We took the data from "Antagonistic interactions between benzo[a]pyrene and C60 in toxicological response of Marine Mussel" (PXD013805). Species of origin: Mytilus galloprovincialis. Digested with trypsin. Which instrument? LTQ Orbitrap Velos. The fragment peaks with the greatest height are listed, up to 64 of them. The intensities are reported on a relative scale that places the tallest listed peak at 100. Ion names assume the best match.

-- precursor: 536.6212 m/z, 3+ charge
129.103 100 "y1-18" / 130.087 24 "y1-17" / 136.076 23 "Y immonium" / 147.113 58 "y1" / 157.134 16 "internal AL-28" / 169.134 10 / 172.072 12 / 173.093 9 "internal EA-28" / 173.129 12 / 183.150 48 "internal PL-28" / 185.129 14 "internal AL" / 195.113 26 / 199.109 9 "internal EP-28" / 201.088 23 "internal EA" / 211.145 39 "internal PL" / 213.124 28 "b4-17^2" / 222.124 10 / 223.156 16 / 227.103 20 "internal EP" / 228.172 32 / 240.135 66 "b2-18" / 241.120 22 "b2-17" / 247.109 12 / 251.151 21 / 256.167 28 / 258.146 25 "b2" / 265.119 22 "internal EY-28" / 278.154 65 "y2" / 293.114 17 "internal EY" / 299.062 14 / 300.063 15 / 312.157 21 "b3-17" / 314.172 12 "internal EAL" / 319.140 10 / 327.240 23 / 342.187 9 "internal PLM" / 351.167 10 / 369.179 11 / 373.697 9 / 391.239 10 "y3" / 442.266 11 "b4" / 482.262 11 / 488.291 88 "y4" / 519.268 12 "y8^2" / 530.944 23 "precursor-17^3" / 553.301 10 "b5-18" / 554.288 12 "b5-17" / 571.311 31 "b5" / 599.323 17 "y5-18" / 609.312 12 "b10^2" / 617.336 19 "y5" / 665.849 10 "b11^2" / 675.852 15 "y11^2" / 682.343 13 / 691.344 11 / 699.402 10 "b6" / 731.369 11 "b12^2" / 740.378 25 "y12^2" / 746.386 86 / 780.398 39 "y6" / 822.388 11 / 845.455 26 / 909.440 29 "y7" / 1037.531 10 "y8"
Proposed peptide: KEALEKEYEPLMK
Estimated probability: 99%
Calculated mass: 1606.8276 Da
Share of listed intensity explained: 71%
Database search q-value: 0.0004
Neutral mass: 1606.842 Da